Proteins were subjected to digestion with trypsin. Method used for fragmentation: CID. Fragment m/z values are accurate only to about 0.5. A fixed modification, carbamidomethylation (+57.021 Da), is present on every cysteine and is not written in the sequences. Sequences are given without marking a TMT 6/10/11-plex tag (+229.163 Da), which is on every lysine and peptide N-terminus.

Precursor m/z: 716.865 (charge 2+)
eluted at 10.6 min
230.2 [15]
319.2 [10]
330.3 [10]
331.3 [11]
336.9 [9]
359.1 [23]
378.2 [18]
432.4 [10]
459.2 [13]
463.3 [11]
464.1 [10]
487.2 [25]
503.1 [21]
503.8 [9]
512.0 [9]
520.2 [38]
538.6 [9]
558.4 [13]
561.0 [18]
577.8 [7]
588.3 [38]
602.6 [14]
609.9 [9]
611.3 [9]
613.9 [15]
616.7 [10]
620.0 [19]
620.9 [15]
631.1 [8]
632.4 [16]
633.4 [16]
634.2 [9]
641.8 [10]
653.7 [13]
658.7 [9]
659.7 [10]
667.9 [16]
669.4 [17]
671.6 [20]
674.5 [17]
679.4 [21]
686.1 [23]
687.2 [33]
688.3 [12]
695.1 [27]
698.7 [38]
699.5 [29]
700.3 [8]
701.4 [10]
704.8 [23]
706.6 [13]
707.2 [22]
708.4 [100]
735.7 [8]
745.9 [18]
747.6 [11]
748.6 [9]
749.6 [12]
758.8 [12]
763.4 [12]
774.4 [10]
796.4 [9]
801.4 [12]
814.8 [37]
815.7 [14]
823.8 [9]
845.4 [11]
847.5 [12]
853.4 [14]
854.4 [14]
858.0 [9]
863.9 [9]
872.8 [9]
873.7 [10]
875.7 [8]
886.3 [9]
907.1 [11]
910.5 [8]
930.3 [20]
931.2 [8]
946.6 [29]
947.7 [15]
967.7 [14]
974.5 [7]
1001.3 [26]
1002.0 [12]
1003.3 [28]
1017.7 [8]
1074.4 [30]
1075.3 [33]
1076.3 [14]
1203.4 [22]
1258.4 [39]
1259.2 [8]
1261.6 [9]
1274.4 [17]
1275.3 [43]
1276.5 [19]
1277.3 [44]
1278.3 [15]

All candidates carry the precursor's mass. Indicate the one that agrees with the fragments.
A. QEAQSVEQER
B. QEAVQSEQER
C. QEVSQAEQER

Select A (QEAQSVEQER).

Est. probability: 0.98
Fragment ions:
561.0	y4
1075.3	y9
487.2	b2
686.1	b4
1001.3	b7
1258.4	b9
459.2	a2
1076.3	y9 iso1